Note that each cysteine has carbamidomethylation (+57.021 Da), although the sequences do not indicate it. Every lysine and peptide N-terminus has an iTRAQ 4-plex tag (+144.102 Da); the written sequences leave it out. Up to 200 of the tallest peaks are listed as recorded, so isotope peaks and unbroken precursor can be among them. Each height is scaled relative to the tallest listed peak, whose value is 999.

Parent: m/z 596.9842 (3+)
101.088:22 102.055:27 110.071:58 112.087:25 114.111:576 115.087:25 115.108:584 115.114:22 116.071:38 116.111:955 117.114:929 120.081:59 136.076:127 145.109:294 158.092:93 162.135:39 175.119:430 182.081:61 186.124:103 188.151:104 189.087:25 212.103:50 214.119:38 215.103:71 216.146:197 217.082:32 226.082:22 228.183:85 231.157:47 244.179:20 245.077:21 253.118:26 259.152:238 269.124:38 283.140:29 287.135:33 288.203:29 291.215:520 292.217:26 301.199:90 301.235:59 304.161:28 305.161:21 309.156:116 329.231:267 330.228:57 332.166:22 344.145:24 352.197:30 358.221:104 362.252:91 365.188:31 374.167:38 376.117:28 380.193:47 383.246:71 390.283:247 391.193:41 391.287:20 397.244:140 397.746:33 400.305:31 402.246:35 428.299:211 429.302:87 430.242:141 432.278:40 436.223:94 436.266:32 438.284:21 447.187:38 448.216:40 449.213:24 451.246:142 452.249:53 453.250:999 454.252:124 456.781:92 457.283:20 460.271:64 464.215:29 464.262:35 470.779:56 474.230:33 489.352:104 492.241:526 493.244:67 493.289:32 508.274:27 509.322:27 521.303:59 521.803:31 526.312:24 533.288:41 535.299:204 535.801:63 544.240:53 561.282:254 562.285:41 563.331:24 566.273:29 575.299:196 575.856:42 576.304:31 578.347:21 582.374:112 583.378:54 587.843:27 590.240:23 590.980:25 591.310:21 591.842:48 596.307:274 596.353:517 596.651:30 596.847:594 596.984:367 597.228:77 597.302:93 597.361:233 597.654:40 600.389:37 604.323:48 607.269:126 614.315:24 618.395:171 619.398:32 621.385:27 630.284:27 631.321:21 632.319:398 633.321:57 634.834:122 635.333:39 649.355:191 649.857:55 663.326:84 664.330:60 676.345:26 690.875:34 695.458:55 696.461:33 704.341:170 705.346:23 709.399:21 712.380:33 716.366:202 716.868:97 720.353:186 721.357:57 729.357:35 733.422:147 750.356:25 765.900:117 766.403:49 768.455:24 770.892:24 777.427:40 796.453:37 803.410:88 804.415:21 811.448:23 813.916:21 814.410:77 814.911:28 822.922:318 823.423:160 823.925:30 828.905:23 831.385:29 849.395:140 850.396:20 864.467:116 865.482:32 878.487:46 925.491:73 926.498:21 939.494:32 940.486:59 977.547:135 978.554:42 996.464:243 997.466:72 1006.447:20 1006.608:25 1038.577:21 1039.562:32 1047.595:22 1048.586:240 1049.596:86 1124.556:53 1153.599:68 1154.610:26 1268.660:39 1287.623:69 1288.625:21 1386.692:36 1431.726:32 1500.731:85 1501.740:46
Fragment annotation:
175.119: y1 +R
304.161: y2 +E
391.193: y3 +S
492.241: y4 +T
607.269: y5 +D
720.353: y6 +L
849.395: y7 +E
996.464: y8 +F
1268.660: y9 +K
634.834: y9^2
1431.726: y10 +Y
716.366: y10^2
765.900: y11^2 +V
259.152: b1 +N
358.221: b2 +V
397.244: b4^2 +YK
470.779: b5^2 +F
535.299: b6^2 +E
591.842: b7^2 +L
649.355: b8^2 +D
158.092: y1-NH3
287.135: y2-NH3
374.167: y3-NH3
474.230: y4-H2O
590.240: y5-NH3
831.385: y7-H2O
690.875: b9-H2O^2
231.157: a1
330.228: a2
493.289: a3
590.980: parent-H2O^3
596.984: parent^3
712.380: internal-YKFE
102.055: imm E
112.087: imm R-NH3
120.081: imm F
136.076: imm Y
145.109: whole tag
114.111: tag reporter
115.108: tag reporter
115.114: tag reporter
116.111: tag reporter
117.114: tag reporter
397.746: b4^2+i
493.244: y4+i
535.801: b6^2+i
591.310: parent-H2O^3+i
635.333: y9^2+i
649.857: b8^2+i
716.868: y10^2+i
721.357: y6+i
766.403: y11^2+i
850.396: y7+i
997.466: y8+i
Shortlist:
1) NVYKFELDTSER (99%)
Calculated mass: 1787.9297 Da
Precursor error: +0.6 ppm
Backbone bonds with an ion: 11 of 11
Protein's organism: Mus musculus

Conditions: Biological source: Mus musculus. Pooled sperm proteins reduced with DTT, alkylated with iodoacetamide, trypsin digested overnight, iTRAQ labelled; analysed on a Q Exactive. Digestion: trypsin. Data were collected on Q Exactive.